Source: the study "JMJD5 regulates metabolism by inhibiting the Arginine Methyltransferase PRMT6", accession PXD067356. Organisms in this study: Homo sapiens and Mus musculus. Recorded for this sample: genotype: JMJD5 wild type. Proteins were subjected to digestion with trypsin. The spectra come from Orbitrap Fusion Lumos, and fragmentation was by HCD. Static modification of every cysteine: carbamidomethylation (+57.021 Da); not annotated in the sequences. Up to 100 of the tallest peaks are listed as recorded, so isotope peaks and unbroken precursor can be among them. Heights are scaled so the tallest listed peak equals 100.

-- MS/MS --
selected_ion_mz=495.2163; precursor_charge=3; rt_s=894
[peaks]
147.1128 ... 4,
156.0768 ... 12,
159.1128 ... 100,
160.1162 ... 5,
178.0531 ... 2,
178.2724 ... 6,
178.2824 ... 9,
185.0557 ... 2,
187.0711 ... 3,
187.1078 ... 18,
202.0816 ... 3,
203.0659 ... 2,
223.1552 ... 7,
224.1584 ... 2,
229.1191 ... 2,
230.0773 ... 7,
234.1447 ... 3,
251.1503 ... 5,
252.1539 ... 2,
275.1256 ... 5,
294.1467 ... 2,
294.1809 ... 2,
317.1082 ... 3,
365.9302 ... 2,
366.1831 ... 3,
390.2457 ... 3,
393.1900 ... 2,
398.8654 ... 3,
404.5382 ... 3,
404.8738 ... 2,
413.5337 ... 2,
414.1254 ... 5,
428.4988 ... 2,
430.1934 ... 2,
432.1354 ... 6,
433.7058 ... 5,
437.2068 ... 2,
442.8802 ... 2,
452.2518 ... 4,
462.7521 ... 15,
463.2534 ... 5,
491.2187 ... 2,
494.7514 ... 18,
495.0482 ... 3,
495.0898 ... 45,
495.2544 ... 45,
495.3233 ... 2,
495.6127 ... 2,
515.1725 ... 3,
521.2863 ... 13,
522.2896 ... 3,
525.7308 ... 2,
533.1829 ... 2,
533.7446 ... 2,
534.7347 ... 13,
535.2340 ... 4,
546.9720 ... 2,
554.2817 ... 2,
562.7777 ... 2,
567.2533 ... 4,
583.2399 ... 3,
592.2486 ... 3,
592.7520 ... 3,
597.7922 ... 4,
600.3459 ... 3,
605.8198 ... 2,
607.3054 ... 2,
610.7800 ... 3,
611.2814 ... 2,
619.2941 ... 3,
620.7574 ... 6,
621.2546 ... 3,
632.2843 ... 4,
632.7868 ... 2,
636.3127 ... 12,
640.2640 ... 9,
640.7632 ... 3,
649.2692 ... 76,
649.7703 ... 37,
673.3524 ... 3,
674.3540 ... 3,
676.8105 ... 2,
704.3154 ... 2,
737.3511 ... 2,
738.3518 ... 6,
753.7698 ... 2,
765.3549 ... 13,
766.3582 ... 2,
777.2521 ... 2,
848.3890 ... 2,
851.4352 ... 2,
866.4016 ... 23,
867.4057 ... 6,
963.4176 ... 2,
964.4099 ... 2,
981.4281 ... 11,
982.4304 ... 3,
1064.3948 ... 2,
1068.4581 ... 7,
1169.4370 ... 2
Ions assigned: 147.11 [y1 +K], 234.14 [y2 +S], 390.25 [y3 +R], 521.29 [y4 +M], 636.31 [y5 +D], 765.35 [y6 +E], 866.40 [y7 +T], 433.71 [y7^2], 981.43 [y8 +D], 491.22 [y8^2], 1068.46 [y9 +S], 534.73 [y9^2], 592.25 [y10^2 +D], 620.76 [y11^2 +G], 649.27 [y12^2 +G], 187.11 [b2 +SV], 848.39 [y7-H2O], 963.42 [y8-H2O], 525.73 [y9-H2O^2], 583.24 [y10-H2O^2], 640.26 [y12-H2O^2], 159.11 [a2], 185.06 [int. DS-H2O], 203.07 [int. DS], 230.08 [int. GGD], 317.11 [int. GGDS], 160.12 [a2 iso1], 522.29 [y4 iso1], 535.23 [y9^2 iso1], 592.75 [y10^2 iso1], 621.25 [y11^2 iso1], 640.76 [y12-H2O^2 iso1], 649.77 [y12^2 iso1], 766.36 [y6 iso1], 867.41 [y7 iso1], 982.43 [y8 iso1]
Match: SVGGDSDTEDMRSK
Probability correct: 99%
PTMs: none | Elemental formula: C56H94N18O27S | Calculated mass: 1482.6257 Da | Explained intensity: 58% | Bonds covered: 12 of 13 | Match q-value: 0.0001 | Protein's organism: Homo sapiens | Stretches of unproven order: S1-V2